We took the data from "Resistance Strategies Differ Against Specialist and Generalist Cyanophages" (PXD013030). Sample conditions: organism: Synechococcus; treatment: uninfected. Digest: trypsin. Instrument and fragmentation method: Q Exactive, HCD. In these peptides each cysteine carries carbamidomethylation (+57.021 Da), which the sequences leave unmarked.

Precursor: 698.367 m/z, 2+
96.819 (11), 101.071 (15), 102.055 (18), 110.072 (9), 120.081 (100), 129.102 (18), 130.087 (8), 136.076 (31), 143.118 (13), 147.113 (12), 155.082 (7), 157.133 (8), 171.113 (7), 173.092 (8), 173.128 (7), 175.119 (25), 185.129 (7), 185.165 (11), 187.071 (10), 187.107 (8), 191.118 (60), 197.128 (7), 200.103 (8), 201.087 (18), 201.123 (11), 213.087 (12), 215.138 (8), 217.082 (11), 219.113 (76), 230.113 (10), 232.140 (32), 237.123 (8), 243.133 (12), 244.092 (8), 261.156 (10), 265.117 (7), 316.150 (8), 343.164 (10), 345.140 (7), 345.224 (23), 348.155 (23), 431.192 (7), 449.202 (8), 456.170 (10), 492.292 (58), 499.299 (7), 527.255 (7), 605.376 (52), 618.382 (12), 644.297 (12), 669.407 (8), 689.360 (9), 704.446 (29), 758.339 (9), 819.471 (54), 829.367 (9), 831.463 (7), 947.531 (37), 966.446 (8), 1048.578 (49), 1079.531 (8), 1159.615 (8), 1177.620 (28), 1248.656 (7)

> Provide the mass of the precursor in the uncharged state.
First m/z − 1.00728, then × 2: 1394.719 Da.

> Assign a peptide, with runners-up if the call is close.
FAETQDVIFLGR [99%]

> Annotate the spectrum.
101.07 is immonium Q, 102.06 is immonium E, 120.08 is immonium F, 143.12 is internal LG-CO, 171.11 is internal LG, 173.09 is internal AE-CO, 175.12 is y1, 191.12 is a2, 201.09 is internal AE, 219.11 is b2, 230.11 is internal TQ, 232.14 is y2, 244.09 is internal QD, 343.16 is internal QDV, 345.14 is internal TQD, 345.22 is y3, 348.16 is b3, 431.19 is b4-H2O, 449.20 is b4, 492.29 is y4, 605.38 is y5, 689.36 is prec-H2O²⁺, 704.45 is y6, 819.47 is y7, 947.53 is y8, 1048.58 is y9, 1159.62 is y10-H2O, 1177.62 is y10, 1248.66 is y11

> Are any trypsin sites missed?
The peptide contains none.